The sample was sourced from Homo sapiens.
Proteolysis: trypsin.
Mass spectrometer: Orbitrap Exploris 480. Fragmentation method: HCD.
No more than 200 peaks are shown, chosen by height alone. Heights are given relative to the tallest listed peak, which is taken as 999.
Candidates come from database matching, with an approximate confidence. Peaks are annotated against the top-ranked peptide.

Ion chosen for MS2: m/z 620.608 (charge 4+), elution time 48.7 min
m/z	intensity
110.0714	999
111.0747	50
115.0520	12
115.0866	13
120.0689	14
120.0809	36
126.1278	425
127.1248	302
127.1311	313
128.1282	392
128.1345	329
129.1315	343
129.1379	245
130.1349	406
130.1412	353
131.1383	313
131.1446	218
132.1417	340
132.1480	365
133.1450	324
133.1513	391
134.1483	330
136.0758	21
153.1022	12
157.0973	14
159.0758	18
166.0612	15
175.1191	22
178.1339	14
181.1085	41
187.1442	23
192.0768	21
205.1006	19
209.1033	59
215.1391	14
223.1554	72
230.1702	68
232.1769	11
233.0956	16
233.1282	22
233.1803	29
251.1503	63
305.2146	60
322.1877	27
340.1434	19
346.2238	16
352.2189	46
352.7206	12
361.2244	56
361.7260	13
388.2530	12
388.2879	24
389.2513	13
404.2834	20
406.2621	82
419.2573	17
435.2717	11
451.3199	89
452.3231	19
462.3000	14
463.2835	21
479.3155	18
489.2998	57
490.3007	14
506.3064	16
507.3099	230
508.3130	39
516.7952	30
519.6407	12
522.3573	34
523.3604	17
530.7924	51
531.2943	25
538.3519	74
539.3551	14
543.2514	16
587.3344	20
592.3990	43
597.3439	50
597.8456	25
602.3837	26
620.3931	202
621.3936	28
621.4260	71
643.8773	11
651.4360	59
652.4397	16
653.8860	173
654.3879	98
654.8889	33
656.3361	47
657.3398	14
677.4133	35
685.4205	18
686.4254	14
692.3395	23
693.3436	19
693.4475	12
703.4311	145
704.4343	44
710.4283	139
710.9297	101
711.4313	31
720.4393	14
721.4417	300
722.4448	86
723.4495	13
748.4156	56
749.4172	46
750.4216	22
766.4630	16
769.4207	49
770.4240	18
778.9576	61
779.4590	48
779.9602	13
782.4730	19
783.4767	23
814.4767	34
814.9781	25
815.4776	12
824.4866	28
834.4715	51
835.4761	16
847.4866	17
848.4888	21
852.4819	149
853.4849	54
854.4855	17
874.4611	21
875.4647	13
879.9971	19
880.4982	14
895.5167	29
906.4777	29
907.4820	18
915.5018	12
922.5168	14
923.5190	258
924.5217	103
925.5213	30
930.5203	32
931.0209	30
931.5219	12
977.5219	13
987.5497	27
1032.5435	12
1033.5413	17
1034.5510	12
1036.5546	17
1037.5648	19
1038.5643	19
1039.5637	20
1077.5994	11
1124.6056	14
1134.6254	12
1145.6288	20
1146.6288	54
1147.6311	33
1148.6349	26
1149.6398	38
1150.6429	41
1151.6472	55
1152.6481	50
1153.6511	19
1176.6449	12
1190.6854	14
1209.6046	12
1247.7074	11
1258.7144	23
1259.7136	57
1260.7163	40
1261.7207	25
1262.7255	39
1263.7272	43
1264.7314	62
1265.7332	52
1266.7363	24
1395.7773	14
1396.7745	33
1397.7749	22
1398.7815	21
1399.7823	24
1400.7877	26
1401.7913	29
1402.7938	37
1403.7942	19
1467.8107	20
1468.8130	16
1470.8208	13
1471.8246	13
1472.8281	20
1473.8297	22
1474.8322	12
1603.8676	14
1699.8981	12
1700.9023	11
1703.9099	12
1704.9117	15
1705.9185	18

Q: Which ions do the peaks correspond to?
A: {"451.3199": "y1 +K[TMTpro]", "538.3519": "y2 +S", "651.4360": "y3 +L", "766.4630": "y4 +D", "597.3439": "y8^2", "653.8860": "y9^2 +L", "710.4283": "y10^2 +L", "778.9576": "y11^2 +H", "519.6407": "y11^3", "814.4767": "y12^2 +A", "879.9971": "y13^2 +M", "930.5203": "y14^2 +T", "406.2621": "b1 +[TMTpro]-T", "507.3099": "b2 +T", "721.4417": "b4 +IT", "852.4819": "b5 +M", "923.5190": "b6 +A", "530.7924": "b7^2 +H", "587.3344": "b8^2 +L", "643.8773": "b9^2 +L", "1176.6449": "y8-17", "489.2998": "b2-18", "602.3837": "b3-18", "703.4311": "b4-18", "834.4715": "b5-18", "906.4777": "b14-17^2", "479.3155": "a2", "592.3990": "a3", "693.4475": "a4", "824.4866": "a5", "181.1085": "internal AH-28", "187.1442": "internal TI-28", "205.1006": "internal TM-28", "209.1033": "internal AH", "215.1391": "internal TI", "223.1554": "internal HL-28", "233.0956": "internal TM", "251.1503": "internal HL", "322.1877": "internal AHL", "340.1434": "internal MAH", "435.2717": "internal AHLL", "110.0714": "Imm-H", "305.2146": "tag ion", "126.1278": "reporter ion", "127.1248": "reporter ion", "127.1311": "reporter ion", "128.1282": "reporter ion", "128.1345": "reporter ion", "129.1315": "reporter ion", "129.1379": "reporter ion", "130.1349": "reporter ion", "130.1412": "reporter ion", "131.1383": "reporter ion", "131.1446": "reporter ion", "132.1417": "reporter ion", "132.1480": "reporter ion", "133.1450": "reporter ion", "133.1513": "reporter ion", "134.1483": "reporter ion", "111.0747": "Imm-H isotope", "452.3231": "y1 isotope", "490.3007": "b2-18 isotope", "508.3130": "b2 isotope", "531.2943": "b7^2 isotope", "539.3551": "y2 isotope", "597.8456": "y8^2 isotope", "652.4397": "y3 isotope", "654.3879": "y9^2 isotope", "654.8889": "y9^2 2nd isotope", "704.4343": "b4-18 isotope", "710.9297": "y10^2 isotope", "711.4313": "y10^2 2nd isotope", "722.4448": "b4 isotope", "723.4495": "b4 2nd isotope", "779.4590": "y11^2 isotope", "779.9602": "y11^2 2nd isotope", "814.9781": "y12^2 isotope", "815.4776": "y12^2 2nd isotope", "835.4761": "b5-18 isotope", "853.4849": "b5 isotope", "854.4855": "b5 2nd isotope", "880.4982": "y13^2 isotope", "924.5217": "b6 isotope", "925.5213": "b6 2nd isotope", "931.0209": "y14^2 isotope", "931.5219": "y14^2 2nd isotope"}

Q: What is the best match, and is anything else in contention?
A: [TMTpro]-TTITMAHLLAAREDLSK[TMTpro] (very high, 99%)

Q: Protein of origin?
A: Protein FAM98B (FAM98B, Q52LJ0), residues 264 to 280.

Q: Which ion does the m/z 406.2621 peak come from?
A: m/z 406.2621 is due to b1, that is, the first residue (T), charge 1+.

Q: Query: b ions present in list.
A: b1, b2, b4, b5, b6, b7, b8 and b9.